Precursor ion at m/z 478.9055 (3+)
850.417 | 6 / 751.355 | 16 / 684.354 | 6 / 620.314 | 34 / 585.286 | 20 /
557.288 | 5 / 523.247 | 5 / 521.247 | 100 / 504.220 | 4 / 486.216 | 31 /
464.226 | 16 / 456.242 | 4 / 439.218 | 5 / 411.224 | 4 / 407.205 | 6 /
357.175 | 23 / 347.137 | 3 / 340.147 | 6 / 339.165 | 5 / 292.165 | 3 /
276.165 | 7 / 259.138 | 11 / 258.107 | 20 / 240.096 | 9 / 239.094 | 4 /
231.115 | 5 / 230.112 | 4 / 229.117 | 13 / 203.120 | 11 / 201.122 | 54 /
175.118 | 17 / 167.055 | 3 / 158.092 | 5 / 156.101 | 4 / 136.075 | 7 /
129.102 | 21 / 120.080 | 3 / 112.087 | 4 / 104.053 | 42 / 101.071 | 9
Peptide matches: {"DIQEVVMVGGMTR": "99%"}
Elemental formula: C59H103N17O20S2 | Calculated monoisotopic mass: 1433.7007 Da | Mass error: -4.2 ppm | Share of listed intensity explained: 89% | Protein: Chaperone protein DnaK (dnaK, A0A0K2GDF1) | Residues: 328-340 | Species: Nitrospira moscoviensis | Neutral mass: 1433.695 Da
Explained peaks: {"Imm-Q": 101.071, "Imm-M": 104.053, "Imm-R-NH3": 112.087, "y1-NH3": 158.092, "y1": 175.118, "a2": 201.122, "int(VM-CO)": 203.120, "b2": 229.117, "int(QE-CO)": 230.112, "int(VM)": 231.115, "int(QE-H2O)": 240.096, "int(QE)": 258.107, "y2-NH3": 259.138, "y2": 276.165, "b3-H2O": 339.165, "b3-NH3": 340.147, "int(GGMT)": 347.137, "b3": 357.175, "y3": 407.205, "int(QEVV)": 456.242, "y4": 464.226, "b4": 486.216, "y5-NH3": 504.220, "y5": 521.247, "a5": 557.288, "b5": 585.286, "y6": 620.314, "b6": 684.354, "y7": 751.355, "y8": 850.417}

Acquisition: In terms of species, the sample is from Nitrospira moscoviensis. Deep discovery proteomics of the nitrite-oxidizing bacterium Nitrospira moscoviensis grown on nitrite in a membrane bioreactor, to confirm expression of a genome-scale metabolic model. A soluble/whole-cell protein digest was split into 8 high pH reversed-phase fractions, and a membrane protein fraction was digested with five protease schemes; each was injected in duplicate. The sample: run type: fraction series; strain: M-1; genome: NZ_CP011801.1; material: cells; medium: NOB mineral salts medium with nitrite; setting: membrane bioreactor, steady state; extract: soluble protein fraction, high pH reversed-phase fractionated; fraction: high pH fraction 4. The digest was prepared with trypsin. MS instrument: Q Exactive.